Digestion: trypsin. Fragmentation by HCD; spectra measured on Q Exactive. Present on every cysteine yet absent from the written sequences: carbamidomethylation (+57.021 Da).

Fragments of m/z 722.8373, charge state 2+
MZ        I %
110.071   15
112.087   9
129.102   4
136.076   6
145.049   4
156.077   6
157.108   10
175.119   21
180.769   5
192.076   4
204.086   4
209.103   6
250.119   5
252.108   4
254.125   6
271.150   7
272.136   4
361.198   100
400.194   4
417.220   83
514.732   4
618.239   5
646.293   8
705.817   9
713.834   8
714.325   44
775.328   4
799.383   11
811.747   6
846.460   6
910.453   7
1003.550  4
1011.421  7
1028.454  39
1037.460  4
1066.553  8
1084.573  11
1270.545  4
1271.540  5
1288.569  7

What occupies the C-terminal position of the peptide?
Residue: arginine (R).

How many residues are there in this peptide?
A total of 13 residues.

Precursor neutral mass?
By the relation M = (m/z − 1.00728) × 2, M is 1443.660 Da.

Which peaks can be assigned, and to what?
175.119 y1 +R | 417.220 y4 +AGN | 646.293 y7 +GGD | 775.328 y8 +E | 1037.460 y10 +YV | 1288.569 y12 +NH | 271.150 b2 +RN | 799.383 b6 | 400.194 b6^2 | 1028.454 b9 +GGD | 514.732 b9^2 | 1270.545 b12 +AGN | 157.108 y1-18 | 272.136 y2-17 | 1271.540 y12-17 | 254.125 b2-17 | 1011.421 b9-17 | 713.834 p-18^2 | 714.325 p-17^2 | 252.108 internal-NH | 110.071 imm H | 112.087 imm R-17 | 136.076 imm Y

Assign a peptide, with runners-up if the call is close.
RNHYVEGGDAGNR, 99%

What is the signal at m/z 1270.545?
The identity of the m/z 1270.545 peak is b12: the first 12 residues (RNHYVEGGDAGN), charge 1+.

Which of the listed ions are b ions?
b2, b6, b9 and b12.

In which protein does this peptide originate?
Large ribosomal subunit protein uL30y (RPL7B, P60040, Arabidopsis thaliana), residues 218 to 230; it is shared, with other genes numbering 11.